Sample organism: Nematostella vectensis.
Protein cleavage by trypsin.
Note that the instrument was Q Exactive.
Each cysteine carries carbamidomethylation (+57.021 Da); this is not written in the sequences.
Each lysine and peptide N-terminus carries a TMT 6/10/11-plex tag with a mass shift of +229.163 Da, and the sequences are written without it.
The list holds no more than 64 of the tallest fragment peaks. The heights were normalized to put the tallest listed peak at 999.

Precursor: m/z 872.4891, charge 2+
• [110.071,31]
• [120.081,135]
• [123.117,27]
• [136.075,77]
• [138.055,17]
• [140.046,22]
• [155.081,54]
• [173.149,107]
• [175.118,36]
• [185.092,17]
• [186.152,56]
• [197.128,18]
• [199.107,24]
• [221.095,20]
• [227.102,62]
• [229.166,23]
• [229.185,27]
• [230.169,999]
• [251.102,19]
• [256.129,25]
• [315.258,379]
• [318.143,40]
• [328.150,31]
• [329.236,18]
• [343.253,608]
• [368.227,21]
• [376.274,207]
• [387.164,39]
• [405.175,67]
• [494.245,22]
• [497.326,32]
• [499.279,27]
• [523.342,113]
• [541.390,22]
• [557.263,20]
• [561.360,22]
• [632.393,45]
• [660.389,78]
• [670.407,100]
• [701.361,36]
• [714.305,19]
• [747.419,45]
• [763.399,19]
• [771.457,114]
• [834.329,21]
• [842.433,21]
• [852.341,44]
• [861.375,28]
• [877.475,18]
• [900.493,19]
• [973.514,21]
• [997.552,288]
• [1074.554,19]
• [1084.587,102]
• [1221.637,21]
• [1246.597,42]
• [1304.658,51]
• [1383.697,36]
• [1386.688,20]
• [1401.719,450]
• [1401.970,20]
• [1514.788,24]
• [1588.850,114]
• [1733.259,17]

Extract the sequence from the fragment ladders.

The neutral mass of the precursor (m/z 872.4891, 2+) is 1742.964 Da.

Here is the y series, read from the C-terminus and starting from water plus a proton (19.018):
y1 376.274: +357.256 = K(+229.16)
y2 523.342: +147.068 = F
y3 670.407: +147.065 = F
y4 771.457: +101.050 = T
y5 900.493: +129.036 = E
y6 997.552: +97.059 = P
y7 1084.587: +87.035 = S
y9 1304.658: +220.071 = maybe G + Y; order not shown
y10 1401.719: +97.061 = P
The gap from the last y ion to the whole peptide (MH+) is 342.25, which corresponds to L/I with the terminal +229.16

From the N-terminus, the b series, with one proton (1.007) as its origin:
b1 343.253: +342.246 = L/I with the terminal +229.16
b3 497.326: +154.073 = maybe G + P; order not shown
b4 660.389: +163.063 = Y
b5 747.419: +87.030 = S
b7 973.514: +226.095 = maybe E + P; order not shown
b8 1074.554: +101.040 = T
b9 1221.637: +147.083 = F
Taking water and the last b ion from MH+ leaves 504.32 = maybe F + K(+229.16); order not shown

Between the cleavages of b 497.326 and y 1304.658, by the precursor mass: 57.01 = G

For the matched peptide, LPGYSPETFFK, the calculated mass is 1742.965 Da. The steps do not tell L from I, so the letters chosen there are not shown by the ladders.

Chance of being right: 0.99
What each peak is:
120.081,immonium F
136.075,immonium Y
155.081,int PG
185.092,int SP
199.107,int PE-CO
227.102,int PE
230.169,tag ion
251.102,int YS
315.258,a1+
318.143,int PGY
328.150,int PET
343.253,b1+
376.274,y1+
405.175,int PGYS
497.326,b3+
499.279,y6++
523.342,y2+
632.393,a4+
660.389,b4+
670.407,y3+
701.361,y10++
747.419,b5+
771.457,y4+
900.493,y5+
973.514,b7+
997.552,y6+
1074.554,b8+
1084.587,y7+
1221.637,b9+
1304.658,y9+
1383.697,y10-H2O+
1401.719,y10+